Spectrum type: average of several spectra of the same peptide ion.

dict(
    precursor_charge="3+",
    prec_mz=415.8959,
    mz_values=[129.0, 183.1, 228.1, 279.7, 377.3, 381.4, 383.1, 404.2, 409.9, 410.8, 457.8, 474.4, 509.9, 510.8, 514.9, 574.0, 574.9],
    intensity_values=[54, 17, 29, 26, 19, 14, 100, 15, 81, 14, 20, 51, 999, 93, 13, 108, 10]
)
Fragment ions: 228.1 b_2; 279.7 y_4++; 383.1 y_9+++; 474.4 y_7++; 509.9 y_8++; 574.0 y_9++
Match: VKAEMENLRR
Confidence in the match: almost certain
Competing matches: none
Chemical formula: C51H92N18O16S; Calculated mass: 1244.6659 Da; Explained intensity: 79%; Backbone bonds with an ion: 4 of 9; Source protein: Protein GrpE (grpE, P09372); Taxon: Escherichia coli; Order taken from the database: E4-E6, N7-R10

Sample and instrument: Sample from Escherichia coli. Fragment ions were generated by CID. The fragment scans are low resolution (about ±0.5 m/z).